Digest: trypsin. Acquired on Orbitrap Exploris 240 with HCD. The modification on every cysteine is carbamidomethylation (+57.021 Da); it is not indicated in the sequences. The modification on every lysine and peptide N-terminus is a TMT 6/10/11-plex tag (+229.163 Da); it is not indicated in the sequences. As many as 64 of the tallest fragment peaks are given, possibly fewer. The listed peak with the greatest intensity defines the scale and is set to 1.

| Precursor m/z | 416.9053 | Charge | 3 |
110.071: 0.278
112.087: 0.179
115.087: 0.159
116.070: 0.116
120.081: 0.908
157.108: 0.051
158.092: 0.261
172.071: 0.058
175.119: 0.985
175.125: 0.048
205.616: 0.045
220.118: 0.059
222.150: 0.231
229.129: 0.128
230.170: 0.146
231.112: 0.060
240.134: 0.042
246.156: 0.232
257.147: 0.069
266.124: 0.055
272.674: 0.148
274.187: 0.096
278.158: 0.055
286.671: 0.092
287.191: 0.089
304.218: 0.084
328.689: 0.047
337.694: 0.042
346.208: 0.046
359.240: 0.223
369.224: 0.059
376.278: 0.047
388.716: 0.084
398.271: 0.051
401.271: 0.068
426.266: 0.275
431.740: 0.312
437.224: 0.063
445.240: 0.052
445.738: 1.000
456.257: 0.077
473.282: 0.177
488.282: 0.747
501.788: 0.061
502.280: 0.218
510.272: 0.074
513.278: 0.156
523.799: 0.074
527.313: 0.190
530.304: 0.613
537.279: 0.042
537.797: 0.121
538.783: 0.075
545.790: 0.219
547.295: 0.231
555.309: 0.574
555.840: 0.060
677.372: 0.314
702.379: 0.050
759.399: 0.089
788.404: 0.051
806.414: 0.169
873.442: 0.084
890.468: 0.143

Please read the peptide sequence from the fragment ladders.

Precursor neutral mass is 1247.694 Da (m/z 416.9053, charge state 3+).

y ions in order from the C-terminus, measured from water plus a proton (19.018):
y1 175.119: +156.101 = R
y2 246.156: +71.037 = A
y3 359.240: +113.084 = L/I
y4 473.282: +114.042 = N
y5 530.304: +57.022 = G
y6 677.372: +147.068 = F
y7 806.414: +129.042 = E
Gap from the last y ion to MH+: 442.29 = a gap (could be G + R, or N + V, after taking off the terminal +229.16, in either order)

Starting from a proton (1.007), the b series reads from the N-terminus:
b1 287.191: +286.184 = G with the terminal +229.16
b(n) 890.468: +603.277 = an unread stretch
What is left from the last b ion to MH+ less water: 340.22 = an unread stretch

Across the two ladders, b 287.191 to the complement of y 806.414: 156.10 = R

Peptide matched to the spectrum: GREFGNLAR, computed mass 1247.694 Da. Caveat: nothing in these steps tells L from I.

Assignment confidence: 99%
Annotation:
- y1+, 175.119
- y2+, 246.156
- y3+, 359.240
- y4+, 473.282
- y5+, 530.304
- y6+, 677.372
- y7+, 806.414
- b1+, 287.191
- b2++, 222.150
- b3++, 286.671
- b5++, 388.716
- b6+, 890.468
- b6++, 445.738
- b7++, 502.280
- b8++, 537.797
- y1-H2O+, 157.108
- y1-NH3+, 158.092
- y2-NH3+, 229.129
- y4-NH3+, 456.257
- y5-NH3+, 513.278
- y7-H2O+, 788.404
- b2-NH3+, 426.266
- b3-NH3+, 555.309
- b3-NH3++, 278.158
- b4-NH3+, 702.379
- b5-NH3+, 759.399
- b6-NH3+, 873.442
- b6-NH3++, 437.224
- GN internal, 172.071
- imm. R-NH3, 112.087
- imm. F, 120.081
- whole tag, 230.170